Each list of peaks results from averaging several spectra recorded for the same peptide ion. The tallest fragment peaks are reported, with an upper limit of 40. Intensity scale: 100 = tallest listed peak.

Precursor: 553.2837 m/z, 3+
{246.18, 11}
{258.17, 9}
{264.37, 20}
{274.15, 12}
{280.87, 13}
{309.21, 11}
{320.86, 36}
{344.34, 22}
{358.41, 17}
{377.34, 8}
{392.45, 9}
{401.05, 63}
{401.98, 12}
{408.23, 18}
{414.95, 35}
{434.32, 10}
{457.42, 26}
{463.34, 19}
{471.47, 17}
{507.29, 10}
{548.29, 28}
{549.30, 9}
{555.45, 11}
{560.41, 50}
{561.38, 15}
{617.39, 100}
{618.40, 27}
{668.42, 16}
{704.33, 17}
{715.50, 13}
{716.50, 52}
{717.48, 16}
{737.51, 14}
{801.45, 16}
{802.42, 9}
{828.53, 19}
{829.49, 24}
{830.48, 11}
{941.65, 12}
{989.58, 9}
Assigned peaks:
* 246.18 = y2
* 258.17 = a2
* 377.34 = y3
* 401.05 = y8 2+
* 414.95 = b3
* 434.32 = y4
* 548.29 = y5
* 549.30 = y5 M+1
* 704.33 = y7
* 801.45 = y8
* 802.42 = y8 M+1
Best match: WVELLTDPGVNGMAR
How sure: almost certain
Modifications: none
Elemental formula: C73H116N20O22S
Cleavages seen: 7 of 14

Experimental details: organism=Escherichia coli. Fragment ions were generated by HCD. Fragments were measured at unit resolution, so match them within 0.5 m/z.